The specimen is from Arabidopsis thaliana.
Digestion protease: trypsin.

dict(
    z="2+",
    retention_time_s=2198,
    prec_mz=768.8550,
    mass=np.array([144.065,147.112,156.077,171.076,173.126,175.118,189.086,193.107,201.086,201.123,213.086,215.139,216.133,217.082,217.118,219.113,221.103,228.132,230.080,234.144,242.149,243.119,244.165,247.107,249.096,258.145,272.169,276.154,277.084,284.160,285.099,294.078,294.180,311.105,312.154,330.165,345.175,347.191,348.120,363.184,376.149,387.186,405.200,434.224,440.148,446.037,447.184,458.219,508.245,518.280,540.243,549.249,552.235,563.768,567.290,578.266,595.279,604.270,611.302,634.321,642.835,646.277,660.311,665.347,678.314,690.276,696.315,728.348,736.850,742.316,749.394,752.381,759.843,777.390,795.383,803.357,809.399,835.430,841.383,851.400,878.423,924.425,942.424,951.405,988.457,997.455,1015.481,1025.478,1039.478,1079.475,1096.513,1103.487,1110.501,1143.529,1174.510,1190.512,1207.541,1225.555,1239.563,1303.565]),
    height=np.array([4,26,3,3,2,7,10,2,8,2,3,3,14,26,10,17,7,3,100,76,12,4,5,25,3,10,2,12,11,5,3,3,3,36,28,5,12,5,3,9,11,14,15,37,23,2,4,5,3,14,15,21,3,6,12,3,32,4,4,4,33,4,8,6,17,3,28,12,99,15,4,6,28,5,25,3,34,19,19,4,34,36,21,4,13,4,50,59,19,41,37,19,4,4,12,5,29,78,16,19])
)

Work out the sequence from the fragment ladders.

The precursor m/z of 768.8550 at charge 2+ translates to a neutral mass of 1535.695 Da.

y ions read from the C-terminal end; the starting point is water plus a proton (19.018):
y1 147.112: +128.094 = K
y2 234.144: +87.032 = S
y3 363.184: +129.040 = E
y4 434.224: +71.040 = A
y5 549.249: +115.025 = D
y6 696.315: +147.066 = F
y7 795.383: +99.068 = V
y8 942.424: +147.041 = M(+15.99)
y9 1079.475: +137.051 = H
y10 1207.541: +128.066 = Q
Difference between MH+ and the last y ion: 329.16 = residues not identified by this step

The b-ion series, read from the N-terminus, with a start of 1.007 (one proton):
b2 217.082: +216.075 = a gap that could be C + L/I, or D + T, or E + S
b3 330.165: +113.083 = L/I
b4 458.219: +128.054 = Q
b5 595.279: +137.060 = H
b6 742.316: +147.037 = M(+15.99)
b7 841.383: +99.067 = V
b8 988.457: +147.074 = F
b9 1103.487: +115.030 = D
b10 1174.510: +71.023 = A
b11 1303.565: +129.055 = E
MH+ - H2O - last b ion: 215.13 = a gap that could be K + S

What the steps support is (216.075 Da)LQHM(ox)VFDAESK; they leave the rest open. Each L may be isoleucine.

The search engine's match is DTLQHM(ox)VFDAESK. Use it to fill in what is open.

- DT: calculated 216.075, observed 216.075
Its calculated mass is 1535.693 Da, and the precursor gives 1535.695.

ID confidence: 99%
Fragment ions: y1 at 147.112, a2 at 189.086, AE internal at 201.086, TL internal at 215.139, y2-H2O at 216.133, b2 at 217.082, y2-NH3 at 217.118, y2 at 234.144, LQ internal at 242.149, HM(ox) internal at 285.099, b3-H2O at 312.154, b3 at 330.165, y3-H2O at 345.175, y3 at 363.184, y4 at 434.224, b4 at 458.219, y9-CH4SO 2+ at 508.245, y9 2+ at 540.243, y5 at 549.249, b9 2+ at 552.235, a5 at 567.290, b5-NH3 at 578.266, b5 at 595.279, y10 2+ at 604.270, y6-H2O at 678.314, y6 at 696.315, parent-CH4SO 2+ at 736.850, b6 at 742.316, parent-H2O 2+ at 759.843, y7-H2O at 777.390, y7 at 795.383, b7 at 841.383, y8-CH4SO at 878.423, y8-H2O at 924.425, y8 at 942.424, b8 at 988.457, y9-CH4SO at 1015.481, b9-CH4SO at 1039.478, y9 at 1079.475, b9 at 1103.487, b10 at 1174.510, y10-NH3 at 1190.512, y10 at 1207.541, b11-CH4SO at 1239.563, b11 at 1303.565